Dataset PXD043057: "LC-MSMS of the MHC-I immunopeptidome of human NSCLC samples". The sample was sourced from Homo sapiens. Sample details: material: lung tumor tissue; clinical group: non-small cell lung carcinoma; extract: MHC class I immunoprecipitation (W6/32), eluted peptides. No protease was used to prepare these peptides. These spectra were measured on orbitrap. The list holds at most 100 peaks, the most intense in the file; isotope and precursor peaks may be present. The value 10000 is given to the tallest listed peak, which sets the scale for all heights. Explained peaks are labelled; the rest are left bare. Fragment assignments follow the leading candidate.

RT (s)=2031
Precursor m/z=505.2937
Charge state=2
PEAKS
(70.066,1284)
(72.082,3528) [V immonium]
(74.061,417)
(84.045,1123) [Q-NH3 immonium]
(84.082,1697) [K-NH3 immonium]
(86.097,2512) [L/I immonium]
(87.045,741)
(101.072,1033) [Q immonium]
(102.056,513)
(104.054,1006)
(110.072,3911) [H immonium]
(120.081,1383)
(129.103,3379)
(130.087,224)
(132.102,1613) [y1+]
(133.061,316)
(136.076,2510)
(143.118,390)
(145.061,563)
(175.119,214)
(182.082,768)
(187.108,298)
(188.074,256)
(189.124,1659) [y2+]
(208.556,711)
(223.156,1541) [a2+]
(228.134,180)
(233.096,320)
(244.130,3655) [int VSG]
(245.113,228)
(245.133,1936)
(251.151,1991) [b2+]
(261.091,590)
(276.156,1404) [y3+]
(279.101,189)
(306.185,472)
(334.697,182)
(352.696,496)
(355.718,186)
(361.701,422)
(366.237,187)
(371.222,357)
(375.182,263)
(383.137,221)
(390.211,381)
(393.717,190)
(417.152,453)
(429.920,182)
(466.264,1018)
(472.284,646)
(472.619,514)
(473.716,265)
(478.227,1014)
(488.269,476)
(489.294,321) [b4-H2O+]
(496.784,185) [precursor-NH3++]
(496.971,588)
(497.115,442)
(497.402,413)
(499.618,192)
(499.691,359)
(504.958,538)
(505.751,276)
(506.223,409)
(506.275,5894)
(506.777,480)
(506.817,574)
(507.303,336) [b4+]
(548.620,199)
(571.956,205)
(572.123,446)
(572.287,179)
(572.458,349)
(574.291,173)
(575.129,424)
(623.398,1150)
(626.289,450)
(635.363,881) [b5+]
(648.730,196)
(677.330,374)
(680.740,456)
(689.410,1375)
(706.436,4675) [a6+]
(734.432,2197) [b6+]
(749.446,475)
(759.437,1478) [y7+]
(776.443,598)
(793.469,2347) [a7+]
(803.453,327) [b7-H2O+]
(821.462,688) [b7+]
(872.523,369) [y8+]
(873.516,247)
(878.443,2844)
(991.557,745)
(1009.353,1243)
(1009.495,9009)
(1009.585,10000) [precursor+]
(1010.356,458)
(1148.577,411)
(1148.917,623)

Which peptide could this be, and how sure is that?
HLKQQVSGL [99%]

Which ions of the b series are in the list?
b2, b4, b5, b6 and b7.